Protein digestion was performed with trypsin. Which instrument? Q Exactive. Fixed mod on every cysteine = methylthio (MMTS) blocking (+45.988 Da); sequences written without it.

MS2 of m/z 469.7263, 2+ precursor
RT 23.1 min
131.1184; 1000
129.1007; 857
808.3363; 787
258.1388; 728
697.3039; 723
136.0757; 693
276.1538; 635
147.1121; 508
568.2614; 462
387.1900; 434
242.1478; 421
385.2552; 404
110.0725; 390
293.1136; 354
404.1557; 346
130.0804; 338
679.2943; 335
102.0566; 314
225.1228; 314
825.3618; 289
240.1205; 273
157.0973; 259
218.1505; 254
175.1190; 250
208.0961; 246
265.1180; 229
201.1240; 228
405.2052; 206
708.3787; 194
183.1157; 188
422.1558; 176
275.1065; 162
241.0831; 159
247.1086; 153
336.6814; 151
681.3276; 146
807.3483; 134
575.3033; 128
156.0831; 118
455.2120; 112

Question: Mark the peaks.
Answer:
* 147.11 = y(1) +K
* 276.15 = y(2) +E
* 405.21 = y(3) +E
* 568.26 = y(4) +Y
* 697.30 = y(5) +E
* 825.36 = y(6) +Q
* 242.15 = b(2) +LQ
* 129.10 = y(1)-H2O
* 387.19 = y(3)-H2O
* 679.29 = y(5)-H2O
* 807.35 = y(6)-H2O
* 808.34 = y(6)-NH3
* 225.12 = b(2)-NH3
* 265.12 = int EY-CO
* 293.11 = int EY
* 422.16 = int EYE
* 136.08 = imm Y

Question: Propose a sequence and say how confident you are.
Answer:
#1 LQEYEEK	high, 99%

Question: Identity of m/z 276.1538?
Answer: The peak at m/z 276.1538 comes from y(2), that is, the last 2 residues (EK), charge 1+.

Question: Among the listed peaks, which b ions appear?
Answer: b2.

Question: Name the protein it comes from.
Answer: WIT1/2 N-terminal helical bundle domain-containing protein (KY290_032747, A0ABQ7UEK9), residues 563 to 569 (shared; other genes: 1).